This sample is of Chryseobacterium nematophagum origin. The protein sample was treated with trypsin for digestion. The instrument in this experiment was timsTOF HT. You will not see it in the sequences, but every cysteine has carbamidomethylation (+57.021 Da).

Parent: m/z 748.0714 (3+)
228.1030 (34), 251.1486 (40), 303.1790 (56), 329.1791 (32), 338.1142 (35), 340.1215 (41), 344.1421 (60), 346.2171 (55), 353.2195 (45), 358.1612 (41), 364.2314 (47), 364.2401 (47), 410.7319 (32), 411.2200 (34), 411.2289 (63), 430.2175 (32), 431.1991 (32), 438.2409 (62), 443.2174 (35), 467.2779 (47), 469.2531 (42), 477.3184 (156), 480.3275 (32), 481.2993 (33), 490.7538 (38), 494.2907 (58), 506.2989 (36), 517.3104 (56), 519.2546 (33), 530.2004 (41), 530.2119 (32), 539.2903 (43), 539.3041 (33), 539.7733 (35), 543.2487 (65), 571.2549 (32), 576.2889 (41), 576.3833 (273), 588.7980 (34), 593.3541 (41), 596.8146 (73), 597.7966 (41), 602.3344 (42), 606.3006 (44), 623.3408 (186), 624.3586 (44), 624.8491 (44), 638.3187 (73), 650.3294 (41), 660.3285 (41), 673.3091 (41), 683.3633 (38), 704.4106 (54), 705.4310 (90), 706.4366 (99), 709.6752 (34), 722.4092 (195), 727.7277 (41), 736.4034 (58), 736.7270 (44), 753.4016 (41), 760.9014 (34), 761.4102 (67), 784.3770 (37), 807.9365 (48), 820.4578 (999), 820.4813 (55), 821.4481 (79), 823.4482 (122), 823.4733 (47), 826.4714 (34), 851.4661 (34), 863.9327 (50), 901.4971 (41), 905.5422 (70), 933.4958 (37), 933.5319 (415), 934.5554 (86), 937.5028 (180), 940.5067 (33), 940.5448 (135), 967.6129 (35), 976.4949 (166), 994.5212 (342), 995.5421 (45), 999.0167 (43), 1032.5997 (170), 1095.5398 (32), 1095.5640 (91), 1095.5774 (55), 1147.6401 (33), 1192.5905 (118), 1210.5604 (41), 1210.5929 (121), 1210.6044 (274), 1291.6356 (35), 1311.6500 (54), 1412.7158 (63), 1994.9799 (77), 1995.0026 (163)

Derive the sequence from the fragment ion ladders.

Charge 3+ and m/z 748.0714 put the neutral mass of the precursor at 2241.192 Da.

The y ions, taken from the C-terminus, build up from water plus a proton (19.018):
y(n) 494.2907: +475.2729 = a stretch of undetermined residues
y(n) 623.3408: +129.0501 = E
y(n) 722.4092: +99.0684 = V
y(n) 823.4482: +101.0390 = T
y(n) 937.5028: +114.0546 = N
y(n) 994.5212: +57.0184 = G
y(n) 1095.5640: +101.0428 = T
y(n) 1210.5929: +115.0289 = D
Step from the final y ion to the whole peptide (MH+): 1031.61 = a stretch of undetermined residues

For the b series, read from the N-terminus and start from a proton (1.007):
b2 251.1486: +250.1413 = perhaps H + L/I (order unknown)
b3 364.2314: +113.0828 = L/I
b4 477.3184: +113.0870 = L/I
b5 576.3833: +99.0649 = V
b6 705.4310: +129.0477 = E
b7 820.4578: +115.0268 = D
b8 933.5319: +113.0741 = L/I
b9 1032.5997: +99.0678 = V
b10 1147.6401: +115.0404 = D

Putting the steps together: [250.1413 Da]LLVEDLVDTGNTVE[475.2729 Da]. This is not a full sequence. Read L as L or I.

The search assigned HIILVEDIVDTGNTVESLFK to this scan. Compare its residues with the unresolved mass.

HI accounts for the 250.1413 gap (calc. 250.143).
SLFK accounts for the 475.2729 gap (calc. 475.279).
Calculated mass 2241.189 Da; observed 2241.192 Da.

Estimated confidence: 99%
Fragment annotation: 494.2907 [y4], 623.3408 [y5 +E], 722.4092 [y6 +V], 823.4482 [y7 +T], 937.5028 [y8 +N], 469.2531 [y8++], 994.5212 [y9 +G], 1095.5640 [y10 +T], 1210.5929 [y11 +D], 251.1486 [b2 +HI], 364.2314 [b3 +I], 477.3184 [b4 +L], 576.3833 [b5 +V], 705.4310 [b6 +E], 353.2195 [b6++], 820.4578 [b7 +D], 410.7319 [b7++], 933.5319 [b8 +I], 467.2779 [b8++], 1032.5997 [b9 +V], 1147.6401 [b10 +D], 624.8491 [b11++ +T], 760.9014 [b14++ +GNT], 704.4106 [y6-H2O], 976.4949 [y9-H2O], 539.2903 [y10-H2O++], 539.7733 [y10-NH3++], 1192.5905 [y11-H2O], 1291.6356 [y12-H2O], 346.2171 [b3-H2O], 905.5422 [a8], 358.1612 [int(EDI)]